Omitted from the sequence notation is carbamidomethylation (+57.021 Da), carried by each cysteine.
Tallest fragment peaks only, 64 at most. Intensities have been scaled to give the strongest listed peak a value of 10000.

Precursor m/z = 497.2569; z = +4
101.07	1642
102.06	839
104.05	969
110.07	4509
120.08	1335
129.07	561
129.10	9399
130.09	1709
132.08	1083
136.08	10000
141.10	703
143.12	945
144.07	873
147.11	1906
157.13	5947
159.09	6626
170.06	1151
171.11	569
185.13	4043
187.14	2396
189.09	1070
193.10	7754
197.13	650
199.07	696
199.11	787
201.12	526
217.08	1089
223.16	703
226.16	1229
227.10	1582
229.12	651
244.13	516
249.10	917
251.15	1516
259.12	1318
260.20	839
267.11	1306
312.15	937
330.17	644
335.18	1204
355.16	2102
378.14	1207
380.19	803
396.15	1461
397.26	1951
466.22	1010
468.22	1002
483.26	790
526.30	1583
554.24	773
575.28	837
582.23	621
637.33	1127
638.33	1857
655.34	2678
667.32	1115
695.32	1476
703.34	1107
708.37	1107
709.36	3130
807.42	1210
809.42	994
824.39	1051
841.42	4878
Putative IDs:
1) GYKPEQLDTLWEEHLK, 0.99
PTMs: none
Calculated monoisotopic mass: 1984.9894 Da
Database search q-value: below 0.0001
Protein: Lipoprotein (TPHV1_20210, A0A0B7GT70)
Position in protein: 155-170
Precursor neutral mass: 1984.998 Da
Annotation:
101.07 → imm. Q
102.06 → imm. E
110.07 → imm. H
129.10 → y1-H2O
130.09 → y1-NH3
136.08 → imm. Y
147.11 → y1
159.09 → imm. W
189.09 → int. DT-CO
193.10 → a2
199.07 → int. DT-H2O
199.11 → int. PE-CO
201.12 → int. LD-CO
217.08 → int. DT
223.16 → int. HL-CO
226.16 → int. KP
227.10 → int. PE
229.12 → int. LD
249.10 → int. EH-H2O
251.15 → int. HL
260.20 → y2
267.11 → int. EH
312.15 → int. LDT-H2O
330.17 → int. LDT
355.16 → int. PEQ
378.14 → int. EEH-H2O
380.19 → int. EHL
396.15 → int. EEH
397.26 → y3
483.26 → int. KPEQ
526.30 → y4
575.28 → b5
582.23 → int. WEEH
637.33 → y5-H2O
655.34 → y5
703.34 → b6
824.39 → y6-NH3
841.42 → y6

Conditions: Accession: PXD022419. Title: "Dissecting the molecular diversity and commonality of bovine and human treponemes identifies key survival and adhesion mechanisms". Sample details: material: cell pellet. The protease here was trypsin. Data were collected on Q Exactive.